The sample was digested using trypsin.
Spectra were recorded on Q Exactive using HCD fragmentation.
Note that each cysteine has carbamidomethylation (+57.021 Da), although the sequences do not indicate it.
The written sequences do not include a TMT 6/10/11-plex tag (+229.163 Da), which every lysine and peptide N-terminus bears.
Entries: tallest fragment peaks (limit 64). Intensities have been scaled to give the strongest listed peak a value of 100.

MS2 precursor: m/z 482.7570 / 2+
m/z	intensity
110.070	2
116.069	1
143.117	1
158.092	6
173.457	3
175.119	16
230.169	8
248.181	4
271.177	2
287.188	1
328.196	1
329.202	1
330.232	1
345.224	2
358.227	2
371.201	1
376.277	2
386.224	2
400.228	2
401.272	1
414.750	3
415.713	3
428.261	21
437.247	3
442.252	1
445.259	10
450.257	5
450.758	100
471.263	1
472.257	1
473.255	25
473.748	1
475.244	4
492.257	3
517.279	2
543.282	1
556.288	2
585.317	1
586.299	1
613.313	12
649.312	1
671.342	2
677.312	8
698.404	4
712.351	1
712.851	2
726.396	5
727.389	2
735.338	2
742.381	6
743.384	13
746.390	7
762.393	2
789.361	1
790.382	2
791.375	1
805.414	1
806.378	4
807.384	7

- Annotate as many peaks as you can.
  175.12  y1
345.22  y3
492.26  y4
287.19  b1
358.23  b2
473.26  b3
677.31  b5
158.09  y1-NH3
271.18  y2-NH3
328.20  y3-NH3
428.26  y4-CH4SO
556.29  b4-CH4SO
613.31  b5-CH4SO
726.40  b6-CH4SO
330.23  a2
445.26  a3
649.31  a5
450.76  parent-CH4SO²⁺
473.75  parent-H2O²⁺
230.17  intact tag

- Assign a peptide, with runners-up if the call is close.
  GADM(+15.99)GLR
Assignment confidence: near certain
Also possible: nothing close

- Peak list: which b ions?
  b1, b2, b3 and b5.